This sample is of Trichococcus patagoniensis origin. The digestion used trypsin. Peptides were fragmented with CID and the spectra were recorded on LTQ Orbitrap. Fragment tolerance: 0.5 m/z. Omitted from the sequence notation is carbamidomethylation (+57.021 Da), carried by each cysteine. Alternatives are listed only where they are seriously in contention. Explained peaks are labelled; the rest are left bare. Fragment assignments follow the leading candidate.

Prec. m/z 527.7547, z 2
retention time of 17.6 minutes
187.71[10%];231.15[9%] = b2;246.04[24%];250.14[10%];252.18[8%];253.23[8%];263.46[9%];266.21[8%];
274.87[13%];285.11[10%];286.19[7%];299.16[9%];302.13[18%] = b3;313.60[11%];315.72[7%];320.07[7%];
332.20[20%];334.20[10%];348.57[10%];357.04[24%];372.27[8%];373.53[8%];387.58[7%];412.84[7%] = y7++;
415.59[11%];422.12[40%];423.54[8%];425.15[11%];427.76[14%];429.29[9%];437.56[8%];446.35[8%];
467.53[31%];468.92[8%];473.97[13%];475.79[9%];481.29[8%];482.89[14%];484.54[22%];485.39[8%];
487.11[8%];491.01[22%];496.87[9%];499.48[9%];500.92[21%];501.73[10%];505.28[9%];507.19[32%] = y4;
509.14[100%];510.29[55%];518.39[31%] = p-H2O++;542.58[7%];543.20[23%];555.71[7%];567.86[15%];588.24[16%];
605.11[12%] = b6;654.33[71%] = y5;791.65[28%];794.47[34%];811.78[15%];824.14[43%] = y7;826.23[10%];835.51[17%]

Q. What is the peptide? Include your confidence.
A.
1) TEAVFGQM(+15.99)R | almost certain

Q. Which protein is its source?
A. DNA helicase/exodeoxyribonuclease V subunit B (C8U37_10873, A0A2T5IL00), residues 951 to 959.

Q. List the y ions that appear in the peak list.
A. y4, y5 and y7.

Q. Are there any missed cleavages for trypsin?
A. No.

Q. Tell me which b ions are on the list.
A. b2, b3 and b6.